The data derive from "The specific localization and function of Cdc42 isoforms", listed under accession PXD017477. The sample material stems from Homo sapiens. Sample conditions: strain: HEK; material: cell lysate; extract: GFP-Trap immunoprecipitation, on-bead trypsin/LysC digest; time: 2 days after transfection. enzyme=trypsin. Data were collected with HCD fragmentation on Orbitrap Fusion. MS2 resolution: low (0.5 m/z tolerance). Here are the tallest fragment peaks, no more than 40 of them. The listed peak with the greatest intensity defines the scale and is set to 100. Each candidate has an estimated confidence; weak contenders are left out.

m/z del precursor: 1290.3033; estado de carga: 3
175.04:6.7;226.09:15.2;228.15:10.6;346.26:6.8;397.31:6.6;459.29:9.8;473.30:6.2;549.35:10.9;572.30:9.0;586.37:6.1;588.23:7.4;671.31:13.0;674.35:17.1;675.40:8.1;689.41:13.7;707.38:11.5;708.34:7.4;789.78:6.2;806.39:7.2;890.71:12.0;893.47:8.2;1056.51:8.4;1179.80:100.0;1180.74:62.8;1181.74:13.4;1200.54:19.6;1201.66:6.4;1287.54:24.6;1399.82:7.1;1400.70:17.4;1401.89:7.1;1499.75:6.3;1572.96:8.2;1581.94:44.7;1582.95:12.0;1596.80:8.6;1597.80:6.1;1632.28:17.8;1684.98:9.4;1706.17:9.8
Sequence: GSVQSFTPSPVEYHSPGLISN[+0.9840]SPVLSGSYSSGISSLSR [0.65]
Fragment ions: 175.04 (y1), 226.09 (b3-H2O), 459.29 (b5), 549.35 (y5), 572.30 (y11 2+), 588.23 (b6-H2O), 689.41 (b7-H2O), 707.38 (b7), 806.39 (y8), 893.47 (y9), 1056.51 (y10), 1200.54 (y12), 1201.66 (y12 isotope), 1287.54 (y13), 1400.70 (y14), 1401.89 (y14 isotope), 1499.75 (y15), 1572.96 (y31-H2O 2+), 1581.94 (y31 2+), 1596.80 (y16), 1597.80 (y16 isotope), 1632.28 (y32 2+), 1706.17 (y33 2+)